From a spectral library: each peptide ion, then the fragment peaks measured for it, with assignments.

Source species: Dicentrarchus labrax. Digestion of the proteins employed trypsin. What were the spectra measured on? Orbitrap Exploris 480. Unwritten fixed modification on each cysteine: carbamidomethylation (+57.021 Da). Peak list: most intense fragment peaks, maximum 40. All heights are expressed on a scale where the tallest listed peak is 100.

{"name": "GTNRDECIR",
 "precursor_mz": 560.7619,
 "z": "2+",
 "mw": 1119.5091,
 "mz": [129.102, 131.081, 133.043, 141.066, 158.092, 159.076, 175.119, 271.177, 288.202, 345.662, 417.161, 429.220, 447.229, 448.233, 464.700, 473.211, 481.726, 515.255, 521.229, 526.268, 531.240, 538.748, 543.275, 543.740, 544.242, 551.756, 552.251, 577.276, 645.292, 673.290, 675.280, 692.302, 742.313, 831.379, 833.320, 918.407, 928.387, 945.422, 946.409, 964.418],
 "int": [11, 15, 6, 6, 17, 13, 100, 10, 8, 8, 6, 8, 9, 24, 6, 12, 6, 9, 18, 5, 5, 33, 20, 18, 37, 53, 72, 43, 6, 23, 5, 33, 11, 14, 38, 32, 7, 22, 26, 12],
 "assignment": ["", "a2", "imm(C(cam))", "b2-18", "y1-17", "b2", "y1", "y2-17", "y2", "", "b7(2+)", "b4", "", "y3", "b8-18(2+)", "y7-17(2+)", "y7(2+)", "", "", "", "", "", "", "", "b5", "p-18(2+)", "p-17(2+)", "y4", "a6", "b6", "y5-17", "y5", "", "y6-17", "b7", "a8", "b8-18", "y7-17", "b8", ""]}
P(correct): 99%